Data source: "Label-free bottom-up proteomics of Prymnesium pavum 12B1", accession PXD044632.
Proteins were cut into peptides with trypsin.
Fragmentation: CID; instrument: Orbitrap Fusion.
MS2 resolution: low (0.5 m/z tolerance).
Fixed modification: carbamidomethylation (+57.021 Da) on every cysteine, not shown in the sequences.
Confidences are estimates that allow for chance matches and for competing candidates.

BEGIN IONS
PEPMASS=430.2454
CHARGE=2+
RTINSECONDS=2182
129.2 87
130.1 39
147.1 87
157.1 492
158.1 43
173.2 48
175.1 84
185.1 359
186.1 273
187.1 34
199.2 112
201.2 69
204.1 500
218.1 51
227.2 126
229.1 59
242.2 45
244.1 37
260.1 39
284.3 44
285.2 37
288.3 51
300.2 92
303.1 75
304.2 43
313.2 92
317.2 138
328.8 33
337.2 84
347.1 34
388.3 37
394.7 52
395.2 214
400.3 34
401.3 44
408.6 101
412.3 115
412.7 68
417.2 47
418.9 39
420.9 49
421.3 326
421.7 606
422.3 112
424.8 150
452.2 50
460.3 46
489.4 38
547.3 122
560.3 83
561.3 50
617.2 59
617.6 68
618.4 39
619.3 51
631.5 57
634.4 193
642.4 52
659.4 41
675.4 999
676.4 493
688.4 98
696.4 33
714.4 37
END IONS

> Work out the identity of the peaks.
y(1) = 147.1, y(2) = 218.1, y(4) = 460.3, y(5) = 547.3, y(7) = 675.4, y(8)++ = 394.7, b(2) = 185.1, b(3) = 242.2, b(4) = 313.2, b(5) = 400.3, b(7) = 642.4, y(2)-NH3 = 201.2, a(2) = 157.1, precursor-H2O++ = 421.3, y(7) M+1 = 676.4

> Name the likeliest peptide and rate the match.
1. ALGASLEAK, probability 99%